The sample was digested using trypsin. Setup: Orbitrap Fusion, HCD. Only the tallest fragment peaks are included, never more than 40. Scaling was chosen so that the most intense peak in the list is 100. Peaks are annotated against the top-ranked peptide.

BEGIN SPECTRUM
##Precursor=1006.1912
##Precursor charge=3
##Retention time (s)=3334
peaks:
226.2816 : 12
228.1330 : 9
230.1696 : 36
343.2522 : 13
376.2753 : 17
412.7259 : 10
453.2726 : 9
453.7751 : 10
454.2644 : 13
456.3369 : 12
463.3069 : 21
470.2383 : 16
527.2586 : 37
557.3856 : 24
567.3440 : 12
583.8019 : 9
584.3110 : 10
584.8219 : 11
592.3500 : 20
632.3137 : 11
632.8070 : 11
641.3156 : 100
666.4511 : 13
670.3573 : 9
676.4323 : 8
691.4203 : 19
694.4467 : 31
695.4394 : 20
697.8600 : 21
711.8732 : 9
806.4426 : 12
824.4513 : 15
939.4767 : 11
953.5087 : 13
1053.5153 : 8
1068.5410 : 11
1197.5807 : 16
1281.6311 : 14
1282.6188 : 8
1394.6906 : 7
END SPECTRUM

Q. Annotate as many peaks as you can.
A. {"376.2753": "y(1) +K[+229.1629]", "463.3069": "y(2) +S", "592.3500": "y(3) +E", "691.4203": "y(4) +V", "806.4426": "y(5) +D", "953.5087": "y(6) +F", "1068.5410": "y(7) +D", "1197.5807": "y(8) +E", "454.2644": "b(2) +[+229.1629]-SH", "567.3440": "b(3) +L", "824.4513": "b(6) +GAE", "412.7259": "b(6)(2+)", "939.4767": "b(7) +N[+0.9840]", "470.2383": "b(7)(2+)", "1053.5153": "b(8) +N", "527.2586": "b(8)(2+)", "583.8019": "b(9)(2+) +I", "1281.6311": "b(10) +D", "641.3156": "b(10)(2+)", "1394.6906": "b(11) +L", "697.8600": "b(11)(2+)", "632.3137": "b(10)-H2O(2+)", "632.8070": "b(10)-NH3(2+)", "228.1330": "internal-NI", "230.1696": "cleaved tag"}

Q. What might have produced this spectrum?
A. [+229.1629]-SHLGAEN[+0.9840]NIDLVLNVEDFDVESK[+229.1629]
P(correct): 98%

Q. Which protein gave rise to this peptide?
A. Lipid scramblase CLPTM1L (CLPTM1L, Q96KA5), residues 63 to 85.

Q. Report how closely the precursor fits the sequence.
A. Theoretical m/z = 1006.1887, thus error = +2.5 ppm.

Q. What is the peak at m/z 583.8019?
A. m/z 583.8019 corresponds to b(9)(2+), i.e. the first 9 residues (SHLGAENNI), charge 2+.

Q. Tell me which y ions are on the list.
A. y1, y2, y3, y4, y5, y6, y7 and y8.